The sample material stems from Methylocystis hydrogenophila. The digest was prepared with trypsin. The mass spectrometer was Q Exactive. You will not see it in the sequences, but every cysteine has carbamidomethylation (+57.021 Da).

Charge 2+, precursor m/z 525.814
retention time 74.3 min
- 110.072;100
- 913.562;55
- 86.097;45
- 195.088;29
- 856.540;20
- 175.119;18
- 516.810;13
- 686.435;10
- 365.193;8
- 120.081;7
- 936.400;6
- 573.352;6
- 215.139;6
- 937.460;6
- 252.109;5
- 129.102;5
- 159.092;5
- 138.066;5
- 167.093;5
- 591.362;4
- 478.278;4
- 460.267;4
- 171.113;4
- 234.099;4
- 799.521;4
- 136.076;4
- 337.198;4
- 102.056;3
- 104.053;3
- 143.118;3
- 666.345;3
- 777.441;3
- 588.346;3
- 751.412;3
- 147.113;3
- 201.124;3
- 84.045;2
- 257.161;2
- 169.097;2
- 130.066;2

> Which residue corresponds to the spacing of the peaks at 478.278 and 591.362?
The difference is 113.084, which corresponds to leucine or isoleucine (L/I), residue mass 113.084.

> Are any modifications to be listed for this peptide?
No modifications to list.

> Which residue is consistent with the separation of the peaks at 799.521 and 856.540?
The spacing comes out at 57.019. That corresponds to glycine (G), residue mass 57.021.

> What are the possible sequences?
HGGLLLWVR
Match probability: 0.99
Close rivals: nothing close

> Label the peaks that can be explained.
175.119: y1 +R
460.267: y3 +WV
573.352: y4 +L
686.435: y5 +L
799.521: y6 +L
856.540: y7 +G
913.562: y8 +G
195.088: b2 +HG
252.109: b3 +G
365.193: b4 +L
478.278: b5 +L
591.362: b6 +L
777.441: b7 +W
257.161: y2-NH3
234.099: b3-H2O
167.093: a2
337.198: a4
516.810: p-H2O++
143.118: int GL-CO
171.113: int GL
86.097: imm(L/I)
110.072: imm(H)
159.092: imm(W)

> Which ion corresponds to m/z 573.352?
Ion y4 is the peak at m/z 573.352: the last 4 residues (LWVR), charge 1+.